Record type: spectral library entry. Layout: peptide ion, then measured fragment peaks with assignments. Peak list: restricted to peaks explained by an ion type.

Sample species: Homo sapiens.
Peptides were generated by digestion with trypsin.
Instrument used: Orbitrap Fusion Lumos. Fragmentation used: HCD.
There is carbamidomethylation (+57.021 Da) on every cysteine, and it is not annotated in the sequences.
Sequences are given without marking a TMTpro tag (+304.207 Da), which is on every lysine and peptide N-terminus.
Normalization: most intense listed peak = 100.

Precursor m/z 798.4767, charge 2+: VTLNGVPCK
305.214 15 cleaved tag
376.288 12 a1
404.283 33 b1
451.320 32 y1
505.331 13 b2
611.351 5 y2
618.415 7 b3
691.374 6 y3-NH3
708.404 100 y3
732.458 9 b4
789.479 25 b5
860.553 12 a6
864.494 5 y5
888.547 33 b6
Match confidence: almost certain